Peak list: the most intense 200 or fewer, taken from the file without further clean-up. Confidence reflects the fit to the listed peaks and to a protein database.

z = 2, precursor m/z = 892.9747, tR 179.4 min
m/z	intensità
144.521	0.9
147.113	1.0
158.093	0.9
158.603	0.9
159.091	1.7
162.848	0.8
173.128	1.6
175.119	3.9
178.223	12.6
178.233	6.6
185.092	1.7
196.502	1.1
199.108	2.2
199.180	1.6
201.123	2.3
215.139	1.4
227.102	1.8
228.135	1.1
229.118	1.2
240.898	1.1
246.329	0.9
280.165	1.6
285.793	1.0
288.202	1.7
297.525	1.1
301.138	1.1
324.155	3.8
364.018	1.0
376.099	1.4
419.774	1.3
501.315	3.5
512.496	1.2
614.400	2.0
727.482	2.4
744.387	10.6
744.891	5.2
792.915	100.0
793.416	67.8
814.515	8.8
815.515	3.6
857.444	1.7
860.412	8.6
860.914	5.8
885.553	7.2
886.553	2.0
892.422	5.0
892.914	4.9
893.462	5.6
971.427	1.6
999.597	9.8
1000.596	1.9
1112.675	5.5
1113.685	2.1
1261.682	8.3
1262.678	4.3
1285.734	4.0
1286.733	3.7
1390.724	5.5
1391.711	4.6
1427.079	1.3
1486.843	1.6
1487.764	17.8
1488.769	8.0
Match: LSPPEC(mmts)LNASLLGGVLR (very strong, 99%)
Modified residues: methylthio (MMTS) blocking on C6; Monoisotopic mass: 1783.9325 Da; Error: +1.3 ppm; Intensity explained: 78%; Cleavages seen: 13 of 16; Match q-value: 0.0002; Measured neutral mass: 1783.935 Da; Residues whose order the peaks leave open: L1-S2, G13-V15
Ions assigned: [(158.093, "y1-NH3"), (173.128, "a2"), (175.119, "y1"), (185.092, "int SP"), (199.108, "int PE-CO"), (201.123, "b2"), (227.102, "int PE"), (228.135, "int LN"), (280.165, "b3-H2O"), (288.202, "y2"), (324.155, "int PPE"), (376.099, "int PEC(mmts)"), (501.315, "y5"), (614.400, "y6"), (727.482, "y7"), (744.387, "y14^2+"), (744.891, "y14^2+ isotope"), (792.915, "y15^2+"), (793.416, "y15^2+ isotope"), (814.515, "y8"), (815.515, "y8 isotope"), (885.553, "y9"), (886.553, "y9 isotope"), (971.427, "b9"), (999.597, "y10"), (1000.596, "y10 isotope"), (1112.675, "y11"), (1113.685, "y11 isotope"), (1261.682, "y12"), (1262.678, "y12 isotope"), (1390.724, "y13"), (1487.764, "y14"), (1488.769, "y14 isotope")]

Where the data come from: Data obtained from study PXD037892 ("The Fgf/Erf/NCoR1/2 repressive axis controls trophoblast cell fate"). The origin of the sample is Mus musculus. The digesting enzyme was trypsin. Precursor fragmentation: HCD.